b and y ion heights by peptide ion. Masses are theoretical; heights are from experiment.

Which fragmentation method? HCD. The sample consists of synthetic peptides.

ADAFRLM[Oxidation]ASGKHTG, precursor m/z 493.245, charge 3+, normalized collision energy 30
#1 177.087 / 80 y2+
#2 187.071 / 550 b2+
#3 258.108 / 86 b3+
#4 281.143 / 21 b5++
#5 293.651 / 33 y6++
#6 314.146 / 325 y3+
#7 329.169 / 14 y7++
#8 337.685 / 12 b6++
#9 402.687 / 24 y8++
#10 411.202 / 48 b7++
#11 442.241 / 29 y4+
#12 459.229 / 19 y9++
#13 490.237 / 22 b9++
#14 499.262 / 60 y5+
#15 537.280 / 148 y10++
#16 561.278 / 42 b5+
#17 586.294 / 93 y6+
#18 610.814 / 456 y11++
#19 646.332 / 999 y12++
#20 651.325 / 15 b12++
#21 657.331 / 128 y7+
#22 674.362 / 39 b6+
#23 703.846 / 664 y13++
#24 804.367 / 12 y8+
#25 821.397 / 24 b7+
#26 917.451 / 13 y9+

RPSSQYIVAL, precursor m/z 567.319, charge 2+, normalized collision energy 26
#1 132.102 / 155 y1+
#2 203.139 / 531 y2+
#3 302.207 / 96 y3+
#4 360.177 / 166 b6++
#5 415.292 / 7 y4+
#6 416.719 / 563 b7++
#7 466.253 / 602 b8++
#8 501.772 / 244 b9++
#9 556.284 / 90 b5+
#10 719.347 / 517 b6+
#11 832.431 / 999 b7+
#12 931.500 / 956 b8+
#13 1002.537 / 262 b9+

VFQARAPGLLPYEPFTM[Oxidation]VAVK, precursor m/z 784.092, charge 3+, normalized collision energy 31
#1 147.113 / 102 y1+
#2 246.181 / 53 y2+
#3 247.144 / 50 b2+
#4 317.218 / 78 y3+
#5 414.230 / 26 b8++
#6 416.287 / 36 y4+
#7 446.240 / 21 b4+
#8 454.749 / 149 y8++
#9 470.772 / 66 b9++
#10 527.314 / 58 b10++
#11 563.322 / 51 y5+
#12 602.341 / 63 b5+
#13 649.328 / 170 y11++
#14 664.370 / 88 y6+
#15 673.378 / 63 b6+
#16 705.871 / 21 y12++
#17 811.438 / 45 y7+
#18 827.452 / 156 b8+
#19 908.491 / 714 y8+
#20 940.536 / 683 b9+
#21 967.995 / 18 b17++
#22 1037.534 / 200 y9+
#23 1053.620 / 999 b10+
#24 1200.597 / 89 y10+
#25 1297.650 / 221 y11+
#26 1313.736 / 19 b12+
#27 1442.779 / 83 b13+

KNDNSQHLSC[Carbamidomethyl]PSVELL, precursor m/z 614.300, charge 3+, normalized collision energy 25
#1 132.102 / 135 y1+
#2 245.186 / 167 y2+
#3 592.759 / 61 b10++
#4 684.802 / 146 b12++
#5 734.336 / 234 b13++
#6 798.857 / 999 b14++
#7 855.399 / 262 b15++
#8 856.899 / 20 y15++

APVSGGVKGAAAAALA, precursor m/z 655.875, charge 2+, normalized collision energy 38
#1 169.097 / 999 b2+
#2 203.139 / 60 y2+
#3 268.166 / 496 b3+
#4 274.176 / 60 y3+
#5 355.198 / 202 b4+
#6 377.216 / 37 b9++
#7 412.219 / 106 b5+
#8 412.735 / 120 b10++
#9 448.253 / 338 b11++
#10 469.241 / 161 b6+
#11 483.772 / 624 b12++
#12 519.291 / 167 b13++
#13 522.296 / 57 y13++
#14 568.309 / 440 b7+
#15 696.404 / 201 b8+
#16 753.425 / 187 b9+
#17 824.462 / 314 b10+
#18 895.500 / 390 b11+
#19 966.537 / 584 b12+
#20 1037.574 / 955 b13+
#21 1108.611 / 58 b14+

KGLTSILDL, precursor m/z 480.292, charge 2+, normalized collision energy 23
#1 132.102 / 418 y1+
#2 186.124 / 4 b2+
#3 247.129 / 701 y2+
#4 299.208 / 31 b3+
#5 300.689 / 10 b6++
#6 357.231 / 56 b7++
#7 360.213 / 78 y3+
#8 400.255 / 46 b4+
#9 414.745 / 81 b8++
#10 473.297 / 7 y4+
#11 487.287 / 41 b5+
#12 560.329 / 14 y5+
#13 600.372 / 512 b6+
#14 661.377 / 11 y6+
#15 713.456 / 858 b7+
#16 828.483 / 999 b8+

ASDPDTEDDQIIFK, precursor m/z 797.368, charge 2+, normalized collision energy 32
#1 147.113 / 282 y1+
#2 159.076 / 89 b2+
#3 274.103 / 145 b3+
#4 294.181 / 833 y2+
#5 371.156 / 29 b4+
#6 407.265 / 432 y3+
#7 486.183 / 30 b5+
#8 520.349 / 129 y4+
#9 554.780 / 13 y9++
#10 587.231 / 43 b6+
#11 648.408 / 167 y5+
#12 660.820 / 999 y11++
#13 716.273 / 30 b7+
#14 718.333 / 58 y12++
#15 763.435 / 157 y6+
#16 831.300 / 5 b8+
#17 878.462 / 320 y7+
#18 946.327 / 8 b9+
#19 1007.504 / 300 y8+
#20 1074.386 / 24 b10+
#21 1108.552 / 390 y9+
#22 1187.470 / 19 b11+
#23 1223.579 / 305 y10+
#24 1320.632 / 287 y11+
#25 1435.659 / 22 y12+

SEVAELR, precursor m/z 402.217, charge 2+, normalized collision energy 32
#1 175.119 / 190 y1+
#2 217.082 / 629 b2+
#3 244.645 / 12 y4++
#4 288.203 / 496 y2+
#5 294.179 / 4 y5++
#6 316.150 / 33 b3+
#7 417.246 / 159 y3+
#8 488.283 / 729 y4+
#9 587.351 / 999 y5+
#10 716.394 / 43 y6+

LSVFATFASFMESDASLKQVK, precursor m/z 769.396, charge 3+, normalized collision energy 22
#1 201.123 / 217 b2+
#2 300.192 / 104 b3+
#3 447.260 / 99 b4+
#4 518.297 / 90 b5+
#5 618.319 / 18 y11++
#6 619.345 / 29 b6+
#7 691.853 / 22 y12++
#8 735.369 / 142 y13++
#9 766.413 / 23 b7+
#10 770.887 / 268 y14++
#11 844.422 / 312 y15++
#12 894.945 / 724 y16++
#13 930.464 / 724 y17++
#14 975.547 / 20 y9+
#15 1003.998 / 999 y18++
#16 1053.532 / 361 y19++
#17 1097.048 / 196 y20++

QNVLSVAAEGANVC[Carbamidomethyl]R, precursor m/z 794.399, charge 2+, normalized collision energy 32
#1 175.119 / 83 y1+
#2 243.109 / 428 b2+
#3 335.150 / 66 y2+
#4 342.177 / 480 b3+
#5 434.218 / 42 y3+
#6 455.261 / 60 b4+
#7 542.293 / 28 b5+
#8 548.261 / 69 y4+
#9 619.298 / 48 y5+
#10 641.362 / 12 b6+
#11 676.320 / 436 y6+
#12 805.362 / 278 y7+
#13 876.399 / 558 y8+
#14 947.436 / 999 y9+
#15 1046.505 / 431 y10+
#16 1133.537 / 894 y11+
#17 1246.621 / 589 y12+
#18 1345.689 / 164 y13+
#19 1459.732 / 25 y14+